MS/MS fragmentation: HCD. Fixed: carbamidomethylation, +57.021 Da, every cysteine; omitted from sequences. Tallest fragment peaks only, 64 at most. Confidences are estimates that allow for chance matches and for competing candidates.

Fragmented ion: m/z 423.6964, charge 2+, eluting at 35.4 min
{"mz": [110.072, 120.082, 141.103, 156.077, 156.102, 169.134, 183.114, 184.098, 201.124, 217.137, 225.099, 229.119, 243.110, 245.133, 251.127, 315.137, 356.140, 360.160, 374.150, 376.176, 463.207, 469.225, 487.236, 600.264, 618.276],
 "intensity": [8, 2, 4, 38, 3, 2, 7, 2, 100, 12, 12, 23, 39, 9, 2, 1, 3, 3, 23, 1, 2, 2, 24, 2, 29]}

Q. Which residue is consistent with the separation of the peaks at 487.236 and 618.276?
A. The gap amounts to 131.040; the matching residue is methionine (M) at residue mass 131.040.

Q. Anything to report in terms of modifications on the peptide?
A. No, none to report.

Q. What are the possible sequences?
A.
- DLMLMSH, very high, 99%

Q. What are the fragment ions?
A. 110.072: immonium H, 156.077: y1, 201.124: a2, 217.137: int. LM-28, 225.099: y2-18, 229.119: b2, 243.110: y2, 245.133: int. LM, 356.140: y3-18, 360.160: b3, 374.150: y3, 376.176: int. MLM, 463.207: int. MLMS, 469.225: y4-18, 487.236: y4, 600.264: y5-18, 618.276: y5

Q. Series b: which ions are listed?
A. b2 and b3.

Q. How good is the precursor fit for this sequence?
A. Compared with the calculated m/z (423.6960), the error amounts to +0.8 ppm.

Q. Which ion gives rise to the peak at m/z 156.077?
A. Ion y1 is the peak at m/z 156.077: the last residue (H), charge 1+.

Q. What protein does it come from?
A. Eukaryotic translation initiation factor 3 subunit C-like protein (EIF3CL, B5ME19), residues 588 to 594 (other genes whose proteins hold it: 1).